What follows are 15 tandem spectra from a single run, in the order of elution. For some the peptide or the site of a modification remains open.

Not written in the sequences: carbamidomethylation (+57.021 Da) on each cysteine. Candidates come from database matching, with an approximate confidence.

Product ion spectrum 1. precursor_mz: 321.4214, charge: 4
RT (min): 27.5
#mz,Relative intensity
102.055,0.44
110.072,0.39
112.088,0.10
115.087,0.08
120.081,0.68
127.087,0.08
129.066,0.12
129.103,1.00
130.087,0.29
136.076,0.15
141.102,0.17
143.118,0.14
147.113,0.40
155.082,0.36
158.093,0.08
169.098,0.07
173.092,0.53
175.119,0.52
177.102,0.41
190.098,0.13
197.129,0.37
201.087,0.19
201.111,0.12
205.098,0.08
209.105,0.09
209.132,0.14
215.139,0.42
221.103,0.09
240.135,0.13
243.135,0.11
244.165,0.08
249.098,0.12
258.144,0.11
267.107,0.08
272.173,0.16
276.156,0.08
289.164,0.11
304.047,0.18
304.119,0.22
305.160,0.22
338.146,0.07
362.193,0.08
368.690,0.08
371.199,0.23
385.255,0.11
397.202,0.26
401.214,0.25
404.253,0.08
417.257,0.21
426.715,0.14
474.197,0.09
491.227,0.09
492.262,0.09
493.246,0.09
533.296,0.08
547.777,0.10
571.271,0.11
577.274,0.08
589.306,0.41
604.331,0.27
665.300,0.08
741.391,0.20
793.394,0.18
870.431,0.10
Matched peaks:
- 147.11: y(1) +K
- 276.16: y(2) +E
- 404.25: y(3) +K
- 533.30: y(4) +E
- 604.33: y(5) +A
- 741.39: y(6) +H
- 371.20: y(6)++
- 870.43: y(7) +E
- 492.26: y(8)++ +I
- 129.10: y(1)-H2O
- 130.09: y(1)-NH3
- 258.14: y(2)-H2O
- 362.19: y(6)-H2O++
- 426.72: y(7)-H2O++
- 547.78: y(9)-H2O++
- 143.12: a(2)
- 338.15: int. EHA
- 102.06: E immonium
- 110.07: H immonium
Best match: VAEIEHAEKEK
Estimated probability: 99%

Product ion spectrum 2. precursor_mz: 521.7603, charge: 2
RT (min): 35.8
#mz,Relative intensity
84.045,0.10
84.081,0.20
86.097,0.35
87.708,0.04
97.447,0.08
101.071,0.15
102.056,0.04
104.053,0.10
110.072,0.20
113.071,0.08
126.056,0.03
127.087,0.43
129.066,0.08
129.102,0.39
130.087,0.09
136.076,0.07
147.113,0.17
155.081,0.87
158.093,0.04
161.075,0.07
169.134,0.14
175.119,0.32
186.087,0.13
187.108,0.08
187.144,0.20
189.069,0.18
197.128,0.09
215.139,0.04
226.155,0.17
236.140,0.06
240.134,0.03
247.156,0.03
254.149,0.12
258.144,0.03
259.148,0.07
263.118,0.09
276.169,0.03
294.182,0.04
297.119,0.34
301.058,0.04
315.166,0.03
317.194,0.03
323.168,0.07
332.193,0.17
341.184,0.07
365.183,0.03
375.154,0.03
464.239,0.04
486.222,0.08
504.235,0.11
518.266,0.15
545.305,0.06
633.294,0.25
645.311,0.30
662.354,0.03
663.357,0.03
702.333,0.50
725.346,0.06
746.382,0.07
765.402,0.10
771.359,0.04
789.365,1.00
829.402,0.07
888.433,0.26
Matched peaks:
- 175.12: y(1) +R
- 317.19: y(3) +AA
- 645.31: y(6) +PCA
- 702.33: y(7) +G
- 789.37: y(8) +S
- 888.43: y(9) +V
- 155.08: b(2) +GP
- 254.15: b(3) +V
- 341.18: b(4) +S
- 158.09: y(1)-NH3
- 771.36: y(8)-H2O
- 236.14: b(3)-H2O
- 323.17: b(4)-H2O
- 127.09: a(2)
- 226.16: a(3)
- 169.13: int. PV-CO
- 187.11: int. VS
- 197.13: int. PV
Best match: GPVSGPCAAAR
Estimated probability: 99%

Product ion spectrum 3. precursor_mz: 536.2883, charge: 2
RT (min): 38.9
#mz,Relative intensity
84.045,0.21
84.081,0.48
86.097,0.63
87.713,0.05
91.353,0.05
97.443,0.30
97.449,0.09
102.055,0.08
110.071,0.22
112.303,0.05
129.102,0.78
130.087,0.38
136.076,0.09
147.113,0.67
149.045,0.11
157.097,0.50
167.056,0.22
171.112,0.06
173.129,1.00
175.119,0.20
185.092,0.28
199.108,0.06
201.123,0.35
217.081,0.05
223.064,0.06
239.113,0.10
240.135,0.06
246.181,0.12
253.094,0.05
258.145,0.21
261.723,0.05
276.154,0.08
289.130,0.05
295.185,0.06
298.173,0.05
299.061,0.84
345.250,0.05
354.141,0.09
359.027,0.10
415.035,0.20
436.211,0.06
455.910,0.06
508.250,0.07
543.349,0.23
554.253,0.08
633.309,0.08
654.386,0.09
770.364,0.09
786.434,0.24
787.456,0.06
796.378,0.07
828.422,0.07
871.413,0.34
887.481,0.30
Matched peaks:
- 147.11: y(1) +K
- 246.18: y(2) +V
- 345.25: y(3) +V
- 543.35: y(5) +PT
- 786.43: y(7) +DQ
- 887.48: y(8) +T
- 185.09: b(2) +SP
- 129.10: y(1)-H2O
- 130.09: y(1)-NH3
- 654.39: y(6)-NH3
- 157.10: a(2)
- 258.15: a(3)
- 84.05: Q-NH3 immonium
- 84.08: K-NH3 immonium
Best match: SPTDQPTVVK
Estimated probability: 99%

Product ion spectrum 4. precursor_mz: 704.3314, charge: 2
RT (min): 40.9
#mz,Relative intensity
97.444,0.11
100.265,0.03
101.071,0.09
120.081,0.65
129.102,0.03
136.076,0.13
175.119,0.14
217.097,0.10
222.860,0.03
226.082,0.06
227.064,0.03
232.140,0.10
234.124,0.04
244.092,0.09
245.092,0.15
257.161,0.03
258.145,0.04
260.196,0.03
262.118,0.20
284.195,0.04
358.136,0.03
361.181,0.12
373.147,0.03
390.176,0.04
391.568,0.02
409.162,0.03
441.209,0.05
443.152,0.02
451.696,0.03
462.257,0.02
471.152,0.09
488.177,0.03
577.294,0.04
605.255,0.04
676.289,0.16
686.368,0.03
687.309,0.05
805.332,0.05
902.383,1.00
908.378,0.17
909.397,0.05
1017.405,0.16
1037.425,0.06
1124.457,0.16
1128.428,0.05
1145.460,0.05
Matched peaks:
- 175.12: y(1) +R
- 577.29: y(4) +NCK
- 908.38: y(7) +SDE
- 1037.43: y(8) +E
- 1124.46: y(9) +S
- 284.20: b(3) +LGL
Best match: LGLSESDENCKR
Estimated probability: 90%

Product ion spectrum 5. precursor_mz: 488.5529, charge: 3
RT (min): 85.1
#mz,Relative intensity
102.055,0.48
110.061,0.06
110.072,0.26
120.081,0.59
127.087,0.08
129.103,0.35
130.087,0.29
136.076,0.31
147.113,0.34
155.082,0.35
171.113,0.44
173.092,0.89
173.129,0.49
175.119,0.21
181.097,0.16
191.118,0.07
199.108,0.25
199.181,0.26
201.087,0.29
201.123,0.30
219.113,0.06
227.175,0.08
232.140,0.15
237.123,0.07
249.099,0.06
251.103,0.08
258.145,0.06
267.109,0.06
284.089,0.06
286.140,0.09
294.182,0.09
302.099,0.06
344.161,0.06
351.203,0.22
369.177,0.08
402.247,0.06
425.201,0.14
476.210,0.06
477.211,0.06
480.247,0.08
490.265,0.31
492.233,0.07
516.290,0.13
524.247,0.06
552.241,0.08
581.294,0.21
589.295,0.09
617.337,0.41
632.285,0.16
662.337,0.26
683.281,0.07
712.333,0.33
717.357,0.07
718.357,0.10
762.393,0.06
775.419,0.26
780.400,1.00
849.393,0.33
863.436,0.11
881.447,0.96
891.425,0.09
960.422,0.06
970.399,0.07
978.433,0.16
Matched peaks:
- 147.11: y(1) +K
- 294.18: y(2) +F
- 351.20: y(3) +G
- 480.25: y(4) +E
- 581.29: y(5) +T
- 712.33: y(6) +M
- 849.39: y(7) +H
- 425.20: y(7)++
- 978.43: y(8) +E
- 632.29: y(11)++ +GDI
- 201.09: b(2) +AE
- 129.10: y(1)-H2O
- 130.09: y(1)-NH3
- 960.42: y(8)-H2O
- 173.09: a(2)
- 284.09: int. EGD-H2O
- 286.14: int. GDI
- 302.10: int. EGD
- 102.06: E immonium
- 110.07: H immonium
- 120.08: F immonium
Best match: AEGDIEHMTEGFK
Estimated probability: 99%

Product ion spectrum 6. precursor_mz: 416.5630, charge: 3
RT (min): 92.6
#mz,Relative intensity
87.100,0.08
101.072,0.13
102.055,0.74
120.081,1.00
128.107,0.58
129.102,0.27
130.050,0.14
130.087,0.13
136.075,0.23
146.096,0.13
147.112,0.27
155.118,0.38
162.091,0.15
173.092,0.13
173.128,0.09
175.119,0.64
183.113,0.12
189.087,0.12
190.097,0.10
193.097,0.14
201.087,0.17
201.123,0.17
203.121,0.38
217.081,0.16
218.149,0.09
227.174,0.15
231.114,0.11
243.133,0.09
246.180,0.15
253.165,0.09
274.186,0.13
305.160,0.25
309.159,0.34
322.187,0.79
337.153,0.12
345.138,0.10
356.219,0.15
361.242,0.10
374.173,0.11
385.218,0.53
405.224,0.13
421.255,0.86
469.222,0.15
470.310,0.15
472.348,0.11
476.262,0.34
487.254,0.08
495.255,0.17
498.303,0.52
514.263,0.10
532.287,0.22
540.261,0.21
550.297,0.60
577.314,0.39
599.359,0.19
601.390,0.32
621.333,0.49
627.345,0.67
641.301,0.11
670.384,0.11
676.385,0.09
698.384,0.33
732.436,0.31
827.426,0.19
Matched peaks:
- 175.12: y(1) +R
- 322.19: y(2) +F
- 421.26: y(3) +V
- 550.30: y(4) +E
- 621.33: y(5) +A
- 385.22: b(3) +IRD
- 498.30: b(4) +L
- 627.35: b(5) +E
- 698.38: b(6) +A
- 827.43: b(7) +E
- 305.16: y(2)-NH3
- 532.29: y(4)-H2O
- 253.17: b(2)-NH3
- 470.31: a(4)
- 670.38: a(6)
- 173.09: int. EA-CO
- 201.09: int. EA
- 243.13: int. LE
- 514.26: int. RDLE
- 102.06: E immonium
- 120.08: F immonium
Best match: IRDLEAEVFR
Estimated probability: 99%

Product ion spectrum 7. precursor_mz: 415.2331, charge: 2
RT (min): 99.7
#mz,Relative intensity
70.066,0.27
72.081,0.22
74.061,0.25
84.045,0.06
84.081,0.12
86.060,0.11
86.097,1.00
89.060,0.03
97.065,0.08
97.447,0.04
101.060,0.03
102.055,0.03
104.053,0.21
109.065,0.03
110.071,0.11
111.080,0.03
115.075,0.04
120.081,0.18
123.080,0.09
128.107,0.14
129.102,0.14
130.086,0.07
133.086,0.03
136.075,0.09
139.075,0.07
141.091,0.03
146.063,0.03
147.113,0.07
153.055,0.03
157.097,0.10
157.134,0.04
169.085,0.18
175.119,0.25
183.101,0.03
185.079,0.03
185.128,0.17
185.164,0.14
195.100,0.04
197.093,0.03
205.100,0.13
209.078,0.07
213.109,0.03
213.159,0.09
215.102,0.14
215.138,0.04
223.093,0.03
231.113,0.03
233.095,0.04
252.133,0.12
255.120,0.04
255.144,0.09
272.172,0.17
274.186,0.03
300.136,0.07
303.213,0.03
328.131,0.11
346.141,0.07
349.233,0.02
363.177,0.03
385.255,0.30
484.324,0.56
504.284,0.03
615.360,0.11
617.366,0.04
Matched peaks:
- 175.12: y(1) +R
- 272.17: y(2) +P
- 385.26: y(3) +L
- 484.32: y(4) +V
- 615.36: y(5) +M
- 215.10: b(2) +(+42.01)-AT
- 346.14: b(3) +M
- 255.14: y(2)-NH3
- 197.09: b(2)-H2O
- 328.13: b(3)-H2O
- 86.06: a(1)
- 185.16: int. VL-CO
- 205.10: int. TM-CO
- 213.16: int. VL
- 233.10: int. TM
- 70.07: P immonium
- 72.08: V immonium
- 74.06: T immonium
- 86.10: L/I immonium
- 104.05: M immonium
Best match: (+42.01)-ATMVLPR
Estimated probability: 99%

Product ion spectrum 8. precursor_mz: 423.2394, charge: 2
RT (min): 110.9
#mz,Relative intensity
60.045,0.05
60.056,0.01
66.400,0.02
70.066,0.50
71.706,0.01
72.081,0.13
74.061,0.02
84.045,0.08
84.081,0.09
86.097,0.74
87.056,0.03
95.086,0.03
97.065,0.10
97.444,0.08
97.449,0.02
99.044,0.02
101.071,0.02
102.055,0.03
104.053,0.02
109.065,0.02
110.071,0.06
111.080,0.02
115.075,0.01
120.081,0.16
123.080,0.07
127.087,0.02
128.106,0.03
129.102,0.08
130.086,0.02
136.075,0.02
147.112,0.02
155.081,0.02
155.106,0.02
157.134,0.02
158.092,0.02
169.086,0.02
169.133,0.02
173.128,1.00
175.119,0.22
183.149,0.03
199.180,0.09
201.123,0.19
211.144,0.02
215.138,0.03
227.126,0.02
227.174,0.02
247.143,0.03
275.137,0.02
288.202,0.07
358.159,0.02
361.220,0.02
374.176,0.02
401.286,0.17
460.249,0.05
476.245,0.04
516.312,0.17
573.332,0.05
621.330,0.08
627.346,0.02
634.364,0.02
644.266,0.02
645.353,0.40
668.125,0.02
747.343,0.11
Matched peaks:
- 175.12: y(1) +R
- 288.20: y(2) +L
- 401.29: y(3) +L
- 516.31: y(4) +D
- 645.35: y(5) +E
- 201.12: b(2) +SL
- 158.09: y(1)-NH3
- 627.35: y(5)-H2O
- 60.05: a(1)
- 173.13: a(2)
- 199.18: int. LL-CO
- 227.17: int. LL
- 358.16: int. LED
- 84.05: E-H2O immonium
- 86.10: L/I immonium
- 102.06: E immonium
Best match: SLEDLLR
Estimated probability: 60%
Also possible: SLEDLIR 35%

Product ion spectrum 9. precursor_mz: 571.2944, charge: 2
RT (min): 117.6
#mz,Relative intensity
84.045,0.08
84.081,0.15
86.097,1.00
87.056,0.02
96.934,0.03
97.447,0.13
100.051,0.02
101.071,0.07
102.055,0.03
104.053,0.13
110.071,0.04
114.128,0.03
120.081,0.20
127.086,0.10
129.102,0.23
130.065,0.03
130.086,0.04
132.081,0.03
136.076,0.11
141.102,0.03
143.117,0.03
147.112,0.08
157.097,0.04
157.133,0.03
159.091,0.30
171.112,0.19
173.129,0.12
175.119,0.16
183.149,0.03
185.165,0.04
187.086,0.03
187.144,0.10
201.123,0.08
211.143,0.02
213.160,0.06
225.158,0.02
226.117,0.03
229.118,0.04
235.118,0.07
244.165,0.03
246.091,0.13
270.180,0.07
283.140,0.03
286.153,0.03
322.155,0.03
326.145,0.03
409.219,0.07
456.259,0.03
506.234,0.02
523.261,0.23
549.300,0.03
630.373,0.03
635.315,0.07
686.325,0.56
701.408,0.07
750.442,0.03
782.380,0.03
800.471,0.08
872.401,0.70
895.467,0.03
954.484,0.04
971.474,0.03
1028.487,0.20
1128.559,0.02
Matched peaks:
- 175.12: y(1) +R
- 409.22: y(3) +SF
- 523.26: y(4) +N
- 686.33: y(5) +Y
- 872.40: y(6) +W
- 971.47: y(7) +V
- 1028.49: y(8) +G
- 171.11: b(2) +LG
- 270.18: b(3) +V
- 456.26: b(4) +W
- 506.23: y(4)-NH3
- 143.12: a(2)
- 129.10: int. GV-CO
- 157.10: int. GV
- 286.15: int. VW
- 86.10: L/I immonium
- 87.06: N immonium
- 120.08: F immonium
- 136.08: Y immonium
- 159.09: W immonium
Best match: LGVWYNSFR
Estimated probability: 99%

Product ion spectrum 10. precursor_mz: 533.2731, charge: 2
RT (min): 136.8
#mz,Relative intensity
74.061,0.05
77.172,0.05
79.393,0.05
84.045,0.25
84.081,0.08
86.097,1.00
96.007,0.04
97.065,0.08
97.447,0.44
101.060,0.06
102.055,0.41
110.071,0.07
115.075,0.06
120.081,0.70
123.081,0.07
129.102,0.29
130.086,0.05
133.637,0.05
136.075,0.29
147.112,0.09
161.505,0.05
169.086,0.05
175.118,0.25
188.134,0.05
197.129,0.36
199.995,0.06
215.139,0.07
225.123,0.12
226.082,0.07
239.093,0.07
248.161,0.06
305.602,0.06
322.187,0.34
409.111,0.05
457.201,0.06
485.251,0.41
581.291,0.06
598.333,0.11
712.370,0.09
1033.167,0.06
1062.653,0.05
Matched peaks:
- 175.12: y(1) +R
- 322.19: y(2) +F
- 485.25: y(3) +Y
- 598.33: y(4) +L
- 712.37: y(5) +N
- 225.12: b(2) +(-17.03)-QL
- 581.29: b(5) +ENL
- 84.05: a(1)
- 197.13: a(2)
- 86.10: L/I immonium
- 102.06: E immonium
- 120.08: F immonium
- 136.08: Y immonium
Best match: (-17.03)-QLENLYFR
Estimated probability: 99%

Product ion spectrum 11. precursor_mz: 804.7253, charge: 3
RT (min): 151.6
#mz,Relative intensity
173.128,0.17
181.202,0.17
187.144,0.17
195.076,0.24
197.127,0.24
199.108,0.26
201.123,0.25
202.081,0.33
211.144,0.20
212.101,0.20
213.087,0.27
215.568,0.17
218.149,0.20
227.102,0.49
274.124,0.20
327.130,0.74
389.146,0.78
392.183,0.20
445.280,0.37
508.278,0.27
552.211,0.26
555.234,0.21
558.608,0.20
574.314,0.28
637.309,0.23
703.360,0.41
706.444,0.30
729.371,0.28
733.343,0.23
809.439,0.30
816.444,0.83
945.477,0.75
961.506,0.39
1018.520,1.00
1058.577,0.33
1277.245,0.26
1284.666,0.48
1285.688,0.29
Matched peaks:
- 218.15: y(2) +AK
- 445.28: y(4) +LN
- 574.31: y(5) +E
- 703.36: y(6) +E
- 816.44: y(7) +L
- 945.48: y(8) +E
- 1058.58: y(9) +L
- 1284.67: y(11) +PE
- 274.12: b(2) +LC
- 389.15: b(3) +D
- 201.12: y(2)-NH3
- 392.18: int. DLY
- 552.21: int. CDLY
Best match: LCDLYYVNSPELELEELNAK
Estimated probability: 99%

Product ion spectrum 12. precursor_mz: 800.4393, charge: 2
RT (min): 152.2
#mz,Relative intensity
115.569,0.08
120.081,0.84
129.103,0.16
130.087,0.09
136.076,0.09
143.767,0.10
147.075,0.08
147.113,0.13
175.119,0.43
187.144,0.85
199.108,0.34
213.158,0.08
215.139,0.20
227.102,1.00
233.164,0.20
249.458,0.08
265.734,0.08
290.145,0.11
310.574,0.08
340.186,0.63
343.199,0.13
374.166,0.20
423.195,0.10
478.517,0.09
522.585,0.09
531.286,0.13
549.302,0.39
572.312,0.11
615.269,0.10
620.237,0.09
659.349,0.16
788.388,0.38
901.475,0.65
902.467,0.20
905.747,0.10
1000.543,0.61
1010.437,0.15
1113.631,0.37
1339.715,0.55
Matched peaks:
- 175.12: y(1) +R
- 290.15: y(2) +D
- 531.29: y(4) +QL
- 659.35: y(5) +Q
- 788.39: y(6) +E
- 901.48: y(7) +L
- 1000.54: y(8) +V
- 1113.63: y(9) +L
- 1339.72: y(11) +PE
- 233.16: a(2)
- 199.11: int. PE-CO
- 213.16: int. LV
- 227.10: int. PE
- 340.19: int. PEL
- 120.08: F immonium
Best match: LFPELVLEQQLDR
Estimated probability: 99%

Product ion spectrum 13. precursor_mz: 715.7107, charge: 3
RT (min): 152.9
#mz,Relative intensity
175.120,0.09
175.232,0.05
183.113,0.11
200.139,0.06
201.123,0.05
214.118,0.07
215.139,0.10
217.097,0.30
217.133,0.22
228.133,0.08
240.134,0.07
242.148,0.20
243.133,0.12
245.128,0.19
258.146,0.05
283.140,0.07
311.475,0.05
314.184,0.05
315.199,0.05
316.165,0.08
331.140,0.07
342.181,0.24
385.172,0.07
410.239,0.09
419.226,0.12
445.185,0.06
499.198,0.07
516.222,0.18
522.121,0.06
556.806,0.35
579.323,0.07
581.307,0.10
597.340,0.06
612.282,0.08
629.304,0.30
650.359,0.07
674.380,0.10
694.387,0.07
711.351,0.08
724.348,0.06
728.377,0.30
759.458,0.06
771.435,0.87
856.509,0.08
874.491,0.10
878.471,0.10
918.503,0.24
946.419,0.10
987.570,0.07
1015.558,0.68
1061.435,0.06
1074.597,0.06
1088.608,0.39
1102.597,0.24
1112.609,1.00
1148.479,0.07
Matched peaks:
- 419.23: y(4)
- 674.38: y(7) +AAI
- 771.44: y(8) +P
- 918.50: y(9) +F
- 1015.56: y(10) +P
- 1112.61: y(11) +P
- 556.81: y(11)++
- 228.13: b(2) +IN
- 629.30: b(6)
- 728.38: b(7) +V
- 258.15: y(2)-NH3
- 612.28: b(6)-NH3
- 711.35: b(7)-NH3
- 200.14: a(2)
- 217.13: int. PF-CO
- 240.13: int. PAA
- 242.15: int. VAA
- 245.13: int. PF
- 316.17: int. FPA
- 342.18: int. PPF
- 410.24: int. PAAIG
- 445.19: int. NCVA
- 581.31: int. PPFPAA
- 597.34: int. PFPAAI
Best match: INCVAAVFSAPPFPAAIGSQK
Estimated probability: 90%

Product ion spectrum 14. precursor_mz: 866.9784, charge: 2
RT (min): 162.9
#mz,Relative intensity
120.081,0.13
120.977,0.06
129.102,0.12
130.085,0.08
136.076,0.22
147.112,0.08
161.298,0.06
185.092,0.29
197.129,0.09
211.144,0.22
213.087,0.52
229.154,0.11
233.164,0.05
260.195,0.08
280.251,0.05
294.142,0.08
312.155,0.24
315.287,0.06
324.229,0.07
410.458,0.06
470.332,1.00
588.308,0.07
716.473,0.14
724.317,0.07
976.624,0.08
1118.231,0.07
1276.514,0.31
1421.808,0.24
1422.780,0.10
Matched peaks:
- 147.11: y(1) +K
- 260.20: y(2) +I
- 470.33: y(4) +PL
- 716.47: y(6) +FV
- 976.62: y(8) +FL
- 1421.81: y(13)
- 213.09: b(2) +DP
- 312.16: b(3) +V
- 129.10: y(1)-H2O
- 130.09: y(1)-NH3
- 294.14: b(3)-H2O
- 185.09: a(2)
- 197.13: int. PV
- 211.14: int. PL
- 324.23: int. PLI
- 120.08: F immonium
Best match: DPVGGTTEFLFVPLIK
Estimated probability: 90%

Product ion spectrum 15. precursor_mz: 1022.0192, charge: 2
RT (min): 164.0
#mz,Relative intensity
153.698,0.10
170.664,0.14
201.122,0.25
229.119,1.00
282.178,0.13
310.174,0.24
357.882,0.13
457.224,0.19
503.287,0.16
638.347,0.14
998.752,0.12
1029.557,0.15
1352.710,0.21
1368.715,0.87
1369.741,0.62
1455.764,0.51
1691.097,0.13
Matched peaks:
- 503.29: y(4)
- 1029.56: y(9)
- 1368.72: y(12) +PLE
- 1455.76: y(13) +S
- 229.12: b(2) +EV
- 457.22: b(4) +VE
- 310.17: b(3)-H2O
- 201.12: a(2)
- 638.35: int. PLENAI
Best match: EVVEMSPLENAIEVLENK
Estimated probability: 90%

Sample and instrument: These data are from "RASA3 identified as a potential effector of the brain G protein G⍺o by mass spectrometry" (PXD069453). The sample analysed here came from Mus musculus. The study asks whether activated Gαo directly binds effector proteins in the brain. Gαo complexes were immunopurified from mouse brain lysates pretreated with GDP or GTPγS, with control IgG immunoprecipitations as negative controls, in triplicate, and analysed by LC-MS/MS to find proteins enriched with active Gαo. Experimental condition: material: whole brain lysate immunoprecipitate; treatment: anti-Gαo IP, GDP; dose: 100 µM nucleotide; extract: gel plug in-gel tryptic digest. The sample was digested using trypsin. Mass spectrometer: Q Exactive Plus. Fragmentation method: HCD.